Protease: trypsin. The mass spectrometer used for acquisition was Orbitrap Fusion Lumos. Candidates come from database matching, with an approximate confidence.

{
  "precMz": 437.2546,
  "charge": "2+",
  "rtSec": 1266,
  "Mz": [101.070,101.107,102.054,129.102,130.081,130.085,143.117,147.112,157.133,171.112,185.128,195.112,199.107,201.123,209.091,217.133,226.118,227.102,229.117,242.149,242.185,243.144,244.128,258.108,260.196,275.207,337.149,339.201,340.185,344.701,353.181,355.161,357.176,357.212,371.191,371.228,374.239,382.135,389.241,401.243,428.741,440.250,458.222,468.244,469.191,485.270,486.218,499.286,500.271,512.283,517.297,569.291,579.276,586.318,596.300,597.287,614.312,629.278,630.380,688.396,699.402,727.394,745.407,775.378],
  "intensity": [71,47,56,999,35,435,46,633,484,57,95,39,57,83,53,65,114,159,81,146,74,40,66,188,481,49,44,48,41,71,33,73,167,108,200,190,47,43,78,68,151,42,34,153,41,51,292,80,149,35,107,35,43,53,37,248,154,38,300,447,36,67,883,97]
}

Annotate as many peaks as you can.
147.112 → y1
260.196 → y2
389.241 → y3
517.297 → y4
630.380 → y5
745.407 → y6
244.128 → b2
357.212 → b3
485.270 → b4
614.312 → b5
727.394 → b6
129.102 → y1-18
130.085 → y1-17
242.185 → y2-18
371.228 → y3-18
499.286 → y4-18
500.271 → y4-17
226.118 → b2-18
227.102 → b2-17
339.201 → b3-18
340.185 → b3-17
468.244 → b4-17
596.300 → b5-18
597.287 → b5-17
101.107 → a1
586.318 → a5
699.402 → a6
428.741 → parent-17^2+
201.123 → int(DL-28)
229.117 → int(DL)
242.149 → int(LQ)
258.108 → int(QE)
353.181 → int(LQE-18)
357.176 → int(DLQ)
371.191 → int(LQE)
486.218 → int(DLQE)
101.070 → imm. Q
102.054 → imm. E

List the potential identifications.
KDLQELK [very strong]

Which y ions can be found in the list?
y1, y2, y3, y4, y5 and y6.

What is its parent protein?
Chromosome partitioning protein ParA (Fjoh_4571, A5FB50), residues 56 to 62.